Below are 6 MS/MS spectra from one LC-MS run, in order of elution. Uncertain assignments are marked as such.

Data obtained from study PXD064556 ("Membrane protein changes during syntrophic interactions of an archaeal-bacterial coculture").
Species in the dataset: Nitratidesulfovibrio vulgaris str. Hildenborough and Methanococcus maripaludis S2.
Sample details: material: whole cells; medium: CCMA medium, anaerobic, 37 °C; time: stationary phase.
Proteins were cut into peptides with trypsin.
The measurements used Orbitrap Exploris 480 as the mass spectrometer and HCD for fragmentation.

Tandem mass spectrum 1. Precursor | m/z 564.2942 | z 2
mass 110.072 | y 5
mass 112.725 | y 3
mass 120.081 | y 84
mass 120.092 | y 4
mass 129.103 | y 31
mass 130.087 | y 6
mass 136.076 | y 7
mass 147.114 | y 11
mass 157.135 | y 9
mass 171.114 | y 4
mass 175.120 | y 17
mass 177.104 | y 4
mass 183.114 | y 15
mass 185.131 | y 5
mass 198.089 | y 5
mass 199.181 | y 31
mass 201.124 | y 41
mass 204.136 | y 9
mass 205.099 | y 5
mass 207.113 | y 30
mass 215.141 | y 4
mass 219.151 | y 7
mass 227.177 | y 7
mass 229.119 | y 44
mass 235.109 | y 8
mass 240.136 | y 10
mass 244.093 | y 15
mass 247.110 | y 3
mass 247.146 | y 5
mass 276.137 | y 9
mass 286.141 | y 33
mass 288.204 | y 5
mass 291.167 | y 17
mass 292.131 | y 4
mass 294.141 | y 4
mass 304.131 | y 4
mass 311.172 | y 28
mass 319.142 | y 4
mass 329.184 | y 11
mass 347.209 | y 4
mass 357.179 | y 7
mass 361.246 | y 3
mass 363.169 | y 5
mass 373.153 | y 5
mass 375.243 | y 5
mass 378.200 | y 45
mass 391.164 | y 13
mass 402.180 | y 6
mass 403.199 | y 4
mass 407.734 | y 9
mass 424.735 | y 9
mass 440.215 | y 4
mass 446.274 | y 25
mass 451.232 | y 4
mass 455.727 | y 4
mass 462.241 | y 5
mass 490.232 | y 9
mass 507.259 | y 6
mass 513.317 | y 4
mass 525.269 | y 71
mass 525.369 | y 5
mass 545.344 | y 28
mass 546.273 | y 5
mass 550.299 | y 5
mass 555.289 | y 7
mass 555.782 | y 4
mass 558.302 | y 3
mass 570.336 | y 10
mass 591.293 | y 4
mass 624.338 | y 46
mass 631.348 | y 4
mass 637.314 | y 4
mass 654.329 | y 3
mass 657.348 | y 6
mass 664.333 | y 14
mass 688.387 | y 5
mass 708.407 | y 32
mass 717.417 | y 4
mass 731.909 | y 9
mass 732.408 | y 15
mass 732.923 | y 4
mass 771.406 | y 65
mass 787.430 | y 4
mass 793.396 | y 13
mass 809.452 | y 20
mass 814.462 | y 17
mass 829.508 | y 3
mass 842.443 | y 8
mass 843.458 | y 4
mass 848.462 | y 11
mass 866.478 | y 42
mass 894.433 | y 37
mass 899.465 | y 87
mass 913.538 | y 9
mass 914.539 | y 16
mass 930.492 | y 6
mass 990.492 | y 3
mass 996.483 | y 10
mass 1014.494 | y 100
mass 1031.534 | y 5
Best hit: IDGAFVFSSGK
Confidence: almost certain
Other candidates: none in contention
Mods: none
Molecular formula: C52H78N12O16
Error: +7.1 ppm
Residues whose order the peaks leave open: none
Peaks accounted for:
  120.081 immonium F
  129.103 y1-H2O
  130.087 y1-NH3
  147.114 y1
  201.124 a2
  204.136 y2
  207.113 int FS-CO
  219.151 int FV-CO
  229.119 b2
  235.109 int FS
  244.093 int DGA
  247.146 int FV
  276.137 int GAF
  286.141 b3
  291.167 y3
  329.184 a4
  357.179 b4
  378.200 y4
  391.164 int DGAF
  507.259 y5-H2O
  525.269 y5
  555.289 precursor-H2O²⁺
  555.782 precursor-NH3²⁺
  624.338 y6
  771.406 y7
  842.443 y8
  899.465 y9
  996.483 y10-H2O
  1014.494 y10
Another precursor seems to contribute: GGFGTYVASIR (2+), giving y1 175.120, y2 288.204, b4 319.142, y4 446.274, y5 545.344, y6 708.407, y7 809.452, y8 866.478

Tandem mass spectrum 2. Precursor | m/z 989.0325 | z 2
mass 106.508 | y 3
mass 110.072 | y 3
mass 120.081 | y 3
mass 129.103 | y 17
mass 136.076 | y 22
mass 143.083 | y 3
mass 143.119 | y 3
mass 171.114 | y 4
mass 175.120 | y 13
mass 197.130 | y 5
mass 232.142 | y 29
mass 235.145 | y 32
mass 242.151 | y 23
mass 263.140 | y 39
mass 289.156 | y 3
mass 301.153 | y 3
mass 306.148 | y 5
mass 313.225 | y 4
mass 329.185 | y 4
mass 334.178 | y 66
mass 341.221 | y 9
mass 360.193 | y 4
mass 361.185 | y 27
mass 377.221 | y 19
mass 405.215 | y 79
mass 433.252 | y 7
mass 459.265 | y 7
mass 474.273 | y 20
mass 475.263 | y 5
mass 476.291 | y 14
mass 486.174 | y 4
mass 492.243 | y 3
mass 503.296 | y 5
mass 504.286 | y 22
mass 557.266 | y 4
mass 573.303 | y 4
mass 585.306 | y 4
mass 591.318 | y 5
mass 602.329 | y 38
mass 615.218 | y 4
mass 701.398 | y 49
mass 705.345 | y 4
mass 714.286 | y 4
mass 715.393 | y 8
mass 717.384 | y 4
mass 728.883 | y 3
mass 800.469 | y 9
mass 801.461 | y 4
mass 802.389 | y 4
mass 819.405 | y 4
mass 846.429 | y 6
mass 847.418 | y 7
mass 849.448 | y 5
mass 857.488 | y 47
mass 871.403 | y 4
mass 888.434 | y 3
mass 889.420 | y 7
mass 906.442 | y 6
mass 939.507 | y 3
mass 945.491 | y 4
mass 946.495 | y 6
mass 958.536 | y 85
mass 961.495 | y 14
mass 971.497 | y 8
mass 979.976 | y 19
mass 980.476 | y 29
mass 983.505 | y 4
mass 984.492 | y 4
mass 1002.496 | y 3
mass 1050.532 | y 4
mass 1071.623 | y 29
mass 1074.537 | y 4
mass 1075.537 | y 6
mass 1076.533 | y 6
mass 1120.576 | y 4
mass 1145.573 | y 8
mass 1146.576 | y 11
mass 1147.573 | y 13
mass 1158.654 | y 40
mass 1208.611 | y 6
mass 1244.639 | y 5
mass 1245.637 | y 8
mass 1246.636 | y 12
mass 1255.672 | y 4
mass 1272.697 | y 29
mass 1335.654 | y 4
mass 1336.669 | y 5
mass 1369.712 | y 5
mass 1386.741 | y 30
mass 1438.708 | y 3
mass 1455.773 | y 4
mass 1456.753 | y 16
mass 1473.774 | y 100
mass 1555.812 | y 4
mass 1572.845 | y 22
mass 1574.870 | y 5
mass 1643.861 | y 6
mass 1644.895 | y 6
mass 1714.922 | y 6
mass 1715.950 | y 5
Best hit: YVAAVSNNSITGVVQLEGR
Confidence: almost certain
Other candidates: none in contention
Mods: none
Molecular formula: C85H141N25O29
Error: +9.0 ppm
Residues whose order the peaks leave open: Y1-V2
Peaks accounted for:
  136.076 immonium Y
  143.083 int AA
  143.119 int VA-CO
  171.114 int VA
  175.120 y1
  232.142 y2
  235.145 a2
  242.151 int QL
  263.140 b2
  301.153 int VSN
  329.185 int AAVS
  334.178 b3
  341.221 int VQL
  361.185 y3
  377.221 a4
  405.215 b4
  474.273 y4
  476.291 a5
  504.286 b5
  573.303 b6-H2O
  585.306 y5-NH3
  591.318 b6
  602.329 y5
  701.398 y6
  728.883 y14-NH3²⁺
  800.469 y7
  819.405 b8
  849.448 y17-NH3²⁺
  857.488 y8
  888.434 b9-H2O
  906.442 b9
  958.536 y9
  1002.496 b10-NH3
  1071.623 y10
  1120.576 b11
  1158.654 y11
  1255.672 y12-NH3
  1272.697 y12
  1369.712 y13-NH3
  1386.741 y13
  1455.773 y14-H2O
  1456.753 y14-NH3
  1473.774 y14
  1555.812 y15-NH3
  1572.845 y15
  1714.922 y17

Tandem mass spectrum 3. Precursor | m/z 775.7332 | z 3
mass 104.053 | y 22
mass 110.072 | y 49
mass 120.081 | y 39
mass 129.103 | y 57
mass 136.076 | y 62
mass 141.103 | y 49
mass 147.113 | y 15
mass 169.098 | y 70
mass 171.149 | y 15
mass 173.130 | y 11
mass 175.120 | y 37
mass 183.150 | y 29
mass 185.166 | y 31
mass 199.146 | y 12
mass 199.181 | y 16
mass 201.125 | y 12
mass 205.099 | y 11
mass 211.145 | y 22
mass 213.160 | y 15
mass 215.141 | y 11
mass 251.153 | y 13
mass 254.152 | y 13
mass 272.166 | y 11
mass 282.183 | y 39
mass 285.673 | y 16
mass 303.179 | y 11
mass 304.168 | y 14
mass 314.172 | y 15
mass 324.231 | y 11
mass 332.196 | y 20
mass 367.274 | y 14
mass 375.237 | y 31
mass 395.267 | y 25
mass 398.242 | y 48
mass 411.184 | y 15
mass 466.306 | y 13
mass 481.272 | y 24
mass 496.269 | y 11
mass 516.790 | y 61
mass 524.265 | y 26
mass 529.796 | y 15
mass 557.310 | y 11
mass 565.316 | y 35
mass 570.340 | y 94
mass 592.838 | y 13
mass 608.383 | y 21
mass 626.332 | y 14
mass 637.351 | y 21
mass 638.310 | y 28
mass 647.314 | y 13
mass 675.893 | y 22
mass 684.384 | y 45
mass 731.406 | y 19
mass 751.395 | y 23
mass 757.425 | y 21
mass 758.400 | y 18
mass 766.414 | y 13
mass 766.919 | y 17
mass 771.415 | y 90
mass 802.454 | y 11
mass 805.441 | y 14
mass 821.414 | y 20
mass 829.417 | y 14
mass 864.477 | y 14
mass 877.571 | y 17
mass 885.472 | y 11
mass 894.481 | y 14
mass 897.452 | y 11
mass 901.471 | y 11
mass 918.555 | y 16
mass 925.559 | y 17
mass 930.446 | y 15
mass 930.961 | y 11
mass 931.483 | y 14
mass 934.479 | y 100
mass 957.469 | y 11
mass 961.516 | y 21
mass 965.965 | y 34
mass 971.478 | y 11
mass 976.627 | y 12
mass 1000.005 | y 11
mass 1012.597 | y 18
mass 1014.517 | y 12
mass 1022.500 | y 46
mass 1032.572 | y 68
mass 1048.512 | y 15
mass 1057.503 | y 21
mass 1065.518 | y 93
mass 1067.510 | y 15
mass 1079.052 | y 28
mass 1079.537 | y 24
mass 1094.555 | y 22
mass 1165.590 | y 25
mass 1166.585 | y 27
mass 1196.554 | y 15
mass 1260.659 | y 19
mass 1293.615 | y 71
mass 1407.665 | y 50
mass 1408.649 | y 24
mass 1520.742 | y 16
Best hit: APIIAAMHINPMMYSNPAVQR
Confidence: almost certain
Other candidates: none in contention
Mods: none
Molecular formula: C102H165N29O27S3
Error: +8.0 ppm
Residues whose order the peaks leave open: A1-P2, A6-H8, P17-V19
Peaks accounted for:
  104.053 immonium M
  110.072 immonium H
  136.076 immonium Y
  141.103 a2
  169.098 b2
  175.120 y1
  183.150 int PI-CO
  211.145 int PI
  251.153 int HI
  282.183 b3
  285.673 y5²⁺
  303.179 y2
  324.231 int PII
  367.274 a4
  395.267 b4
  411.184 int AAMH
  466.306 b5
  516.790 b10²⁺
  524.265 y9-H2O²⁺
  565.316 b11²⁺
  570.340 y5
  638.310 y11-H2O²⁺
  647.314 y11²⁺
  684.384 y6
  771.415 y7
  805.441 b8
  821.414 b15²⁺
  930.446 y16²⁺
  934.479 y8
  965.965 y17²⁺
  1022.500 y18²⁺
  1032.572 b10
  1065.518 y9
  1079.052 y19²⁺
  1196.554 y10
  1260.659 b12
  1293.615 y11
  1407.665 y12
  1520.742 y13

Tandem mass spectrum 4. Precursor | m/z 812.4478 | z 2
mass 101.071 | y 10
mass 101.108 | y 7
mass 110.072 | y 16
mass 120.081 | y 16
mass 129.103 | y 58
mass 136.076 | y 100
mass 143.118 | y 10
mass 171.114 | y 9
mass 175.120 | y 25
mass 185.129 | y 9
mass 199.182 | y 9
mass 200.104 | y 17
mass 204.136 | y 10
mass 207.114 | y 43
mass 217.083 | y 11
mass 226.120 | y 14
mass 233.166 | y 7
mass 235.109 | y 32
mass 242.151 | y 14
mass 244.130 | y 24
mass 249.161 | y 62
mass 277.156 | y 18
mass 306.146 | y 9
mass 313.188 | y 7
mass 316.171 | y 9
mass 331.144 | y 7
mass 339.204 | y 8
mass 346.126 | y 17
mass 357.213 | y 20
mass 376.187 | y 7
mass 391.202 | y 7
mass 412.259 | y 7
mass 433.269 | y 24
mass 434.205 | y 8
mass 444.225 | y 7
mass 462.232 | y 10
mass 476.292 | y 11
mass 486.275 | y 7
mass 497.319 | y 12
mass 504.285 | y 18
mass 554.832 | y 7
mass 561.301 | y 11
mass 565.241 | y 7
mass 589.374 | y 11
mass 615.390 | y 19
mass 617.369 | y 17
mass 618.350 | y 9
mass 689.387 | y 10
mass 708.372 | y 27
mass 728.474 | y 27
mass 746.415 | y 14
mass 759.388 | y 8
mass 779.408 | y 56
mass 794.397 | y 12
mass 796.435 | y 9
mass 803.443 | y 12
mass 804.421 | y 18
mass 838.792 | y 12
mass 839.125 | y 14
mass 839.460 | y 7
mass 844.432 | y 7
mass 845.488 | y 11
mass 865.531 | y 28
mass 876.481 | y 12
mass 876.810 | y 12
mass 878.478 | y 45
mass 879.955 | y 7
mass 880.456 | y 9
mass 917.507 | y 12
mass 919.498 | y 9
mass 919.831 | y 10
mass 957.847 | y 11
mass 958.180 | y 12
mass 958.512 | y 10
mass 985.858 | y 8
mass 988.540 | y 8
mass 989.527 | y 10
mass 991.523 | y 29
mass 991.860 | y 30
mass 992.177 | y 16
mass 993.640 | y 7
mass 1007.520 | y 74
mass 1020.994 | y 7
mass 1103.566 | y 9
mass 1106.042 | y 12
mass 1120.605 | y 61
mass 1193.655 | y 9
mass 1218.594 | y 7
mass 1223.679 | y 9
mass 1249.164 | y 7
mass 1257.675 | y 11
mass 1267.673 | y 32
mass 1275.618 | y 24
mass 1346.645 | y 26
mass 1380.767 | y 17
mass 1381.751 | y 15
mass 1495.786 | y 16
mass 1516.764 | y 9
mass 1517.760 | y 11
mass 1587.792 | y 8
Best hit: KDLFLEVAFVTGER
Confidence: almost certain
Other candidates: none in contention
Mods: none
Molecular formula: C75H118N18O22
Error: +8.8 ppm
Residues whose order the peaks leave open: T11-E13
Peaks accounted for:
  101.108 a1
  120.081 immonium F
  175.120 y1
  226.120 b2-H2O
  244.130 b2
  339.204 b3-H2O
  357.213 b3
  376.187 int DLF
  444.225 y4-H2O
  462.232 y4
  476.292 a4
  486.275 b4-H2O
  504.285 b4
  561.301 y5
  589.374 a5
  617.369 b5
  708.372 y6
  746.415 b6
  779.408 y7
  803.443 precursor-H2O²⁺
  845.488 b7
  878.478 y8
  1007.520 y9
  1120.605 y10
  1267.673 y11
  1380.767 y12
  1495.786 y13
Another precursor seems to contribute: AYAQMIAVAGLAGDDALDEDLKGK (3+), giving y2 204.136, b2 235.109, b3 306.146, b4 434.205, y6 689.387, y9 988.540, y10 1103.566, y11 1218.594, y12 1275.618, y13 1346.645, y15 1516.764, y16 1587.792

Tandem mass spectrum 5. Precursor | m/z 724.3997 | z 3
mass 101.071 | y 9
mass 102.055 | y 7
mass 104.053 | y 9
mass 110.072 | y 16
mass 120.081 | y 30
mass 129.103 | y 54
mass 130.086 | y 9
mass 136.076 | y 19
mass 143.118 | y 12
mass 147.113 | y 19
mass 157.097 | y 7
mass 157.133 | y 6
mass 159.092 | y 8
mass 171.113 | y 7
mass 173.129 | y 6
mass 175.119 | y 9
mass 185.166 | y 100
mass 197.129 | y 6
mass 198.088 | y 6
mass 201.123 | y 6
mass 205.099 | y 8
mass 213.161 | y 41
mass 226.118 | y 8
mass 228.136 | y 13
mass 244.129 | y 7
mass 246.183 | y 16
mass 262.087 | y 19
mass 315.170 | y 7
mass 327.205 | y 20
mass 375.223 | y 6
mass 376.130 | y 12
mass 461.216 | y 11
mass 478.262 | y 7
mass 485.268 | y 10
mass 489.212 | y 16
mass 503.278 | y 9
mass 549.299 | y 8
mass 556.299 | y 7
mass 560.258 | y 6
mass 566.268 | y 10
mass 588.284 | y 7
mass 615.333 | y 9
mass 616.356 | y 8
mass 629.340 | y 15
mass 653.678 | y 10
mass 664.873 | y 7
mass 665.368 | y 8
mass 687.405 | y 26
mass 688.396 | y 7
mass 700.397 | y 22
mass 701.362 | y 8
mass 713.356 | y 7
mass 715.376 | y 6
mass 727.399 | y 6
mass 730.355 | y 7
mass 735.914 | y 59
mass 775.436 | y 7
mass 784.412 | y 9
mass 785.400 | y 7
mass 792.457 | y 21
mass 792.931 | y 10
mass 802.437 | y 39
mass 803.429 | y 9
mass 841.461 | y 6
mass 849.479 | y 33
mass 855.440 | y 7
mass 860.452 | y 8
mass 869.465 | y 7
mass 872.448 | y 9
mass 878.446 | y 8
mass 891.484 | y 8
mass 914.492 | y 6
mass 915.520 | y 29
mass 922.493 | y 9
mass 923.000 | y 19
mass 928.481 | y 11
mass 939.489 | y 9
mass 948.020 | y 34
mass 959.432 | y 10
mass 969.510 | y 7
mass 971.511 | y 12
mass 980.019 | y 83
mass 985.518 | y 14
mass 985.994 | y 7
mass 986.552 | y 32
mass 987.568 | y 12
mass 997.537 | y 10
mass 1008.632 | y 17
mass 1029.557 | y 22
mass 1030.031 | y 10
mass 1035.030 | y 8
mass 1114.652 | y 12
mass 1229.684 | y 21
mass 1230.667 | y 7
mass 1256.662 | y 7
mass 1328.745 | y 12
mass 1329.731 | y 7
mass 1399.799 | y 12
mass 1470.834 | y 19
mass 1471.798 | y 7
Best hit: IVNM[Oxidation]NIAAVDKAIDALQEVK
Confidence: almost certain
Other candidates: none in contention
Mods: oxidation on M4
Molecular formula: C94H163N25O31S
Error: +4.8 ppm
Residues whose order the peaks leave open: none
Peaks accounted for:
  101.071 immonium Q
  102.055 immonium E
  104.053 immonium M
  129.103 y1-H2O
  130.086 y1-NH3
  143.118 int AV-CO
  147.113 y1
  171.113 int AV
  185.166 a2
  213.161 b2
  228.136 int NI
  244.129 int DK
  246.183 y2
  262.087 int NM[Oxidation]
  315.170 int DKA
  327.205 b3
  375.223 y3
  376.130 int NM[Oxidation]N
  485.268 y4-H2O
  489.212 int NM[Oxidation]NI
  503.278 y4
  588.284 b5
  615.333 y11²⁺
  616.356 y5
  653.678 y18³⁺
  664.873 y12²⁺
  665.368 y12²⁺ M+1
  687.405 y6
  700.397 y13²⁺
  701.362 b6
  727.399 y14-NH3²⁺
  735.914 y14²⁺
  784.412 y7-H2O
  785.400 y7-NH3
  792.457 y15²⁺
  802.437 y7
  849.479 y16²⁺
  914.492 y17-NH3²⁺
  915.520 y8
  923.000 y17²⁺
  948.020 y18-CH4SO²⁺
  971.511 y18-NH3²⁺
  980.019 y18²⁺
  986.552 y9
  1029.557 y19²⁺
  1114.652 y10
  1229.684 y11
  1256.662 b12
  1328.745 y12
  1399.799 y13
  1470.834 y14

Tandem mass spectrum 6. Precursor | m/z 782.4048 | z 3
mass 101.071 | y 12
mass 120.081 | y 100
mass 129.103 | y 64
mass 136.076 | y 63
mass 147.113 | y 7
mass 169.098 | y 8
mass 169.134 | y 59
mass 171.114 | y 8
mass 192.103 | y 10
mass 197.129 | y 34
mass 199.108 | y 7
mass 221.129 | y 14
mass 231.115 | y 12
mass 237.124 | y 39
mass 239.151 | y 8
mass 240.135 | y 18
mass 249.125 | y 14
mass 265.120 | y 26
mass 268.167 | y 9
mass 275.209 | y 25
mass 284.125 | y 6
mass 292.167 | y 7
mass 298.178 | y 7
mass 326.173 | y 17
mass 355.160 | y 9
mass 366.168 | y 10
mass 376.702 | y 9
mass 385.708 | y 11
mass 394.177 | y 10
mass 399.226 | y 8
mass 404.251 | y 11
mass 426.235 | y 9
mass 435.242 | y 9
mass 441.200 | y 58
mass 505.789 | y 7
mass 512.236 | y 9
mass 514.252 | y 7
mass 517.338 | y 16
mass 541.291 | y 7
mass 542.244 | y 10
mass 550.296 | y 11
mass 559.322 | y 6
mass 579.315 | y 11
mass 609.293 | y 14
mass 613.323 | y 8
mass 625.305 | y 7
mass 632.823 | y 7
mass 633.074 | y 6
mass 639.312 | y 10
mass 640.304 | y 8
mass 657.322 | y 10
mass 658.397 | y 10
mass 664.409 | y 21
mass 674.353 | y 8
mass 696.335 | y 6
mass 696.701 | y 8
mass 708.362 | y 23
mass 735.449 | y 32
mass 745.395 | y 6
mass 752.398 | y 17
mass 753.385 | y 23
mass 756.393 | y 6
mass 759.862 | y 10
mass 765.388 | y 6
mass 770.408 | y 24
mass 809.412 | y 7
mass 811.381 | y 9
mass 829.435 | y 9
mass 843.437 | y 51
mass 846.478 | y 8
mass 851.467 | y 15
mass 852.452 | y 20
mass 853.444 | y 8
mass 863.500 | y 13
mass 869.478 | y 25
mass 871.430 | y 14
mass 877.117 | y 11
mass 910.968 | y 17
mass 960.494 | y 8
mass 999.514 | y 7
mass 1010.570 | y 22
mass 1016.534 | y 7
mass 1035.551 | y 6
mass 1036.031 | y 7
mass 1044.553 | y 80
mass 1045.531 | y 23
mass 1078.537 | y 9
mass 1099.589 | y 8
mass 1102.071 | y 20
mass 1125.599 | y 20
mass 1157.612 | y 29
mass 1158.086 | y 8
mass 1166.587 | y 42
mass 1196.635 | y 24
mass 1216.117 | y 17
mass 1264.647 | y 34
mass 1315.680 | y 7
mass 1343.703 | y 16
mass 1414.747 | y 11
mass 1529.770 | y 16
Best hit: GEATIGTWMQLPSTDVAEILGR
Confidence: about even
Other candidates: none in contention
Peaks accounted for:
  101.071 immonium Q
  579.315 y11²⁺
  658.397 y6
  696.701 y19³⁺
  756.393 y14-H2O²⁺
  765.388 y14²⁺
  1035.551 y19-H2O²⁺
  1036.031 y19-NH3²⁺
  1044.553 y19²⁺
  1157.612 y11
  1529.770 y14
Another precursor seems to contribute: QKDPSTLVFTYTPVEDPAVYKDAFADFQAFLEKK (5+), giving y1 147.113, y2 275.209, y3 404.251, y4 517.338, b6 657.322, b7 770.408, y7 863.500, b8 869.478, y8 1010.570, y9 1125.599, y10 1196.635, y11 1343.703, y12 1414.747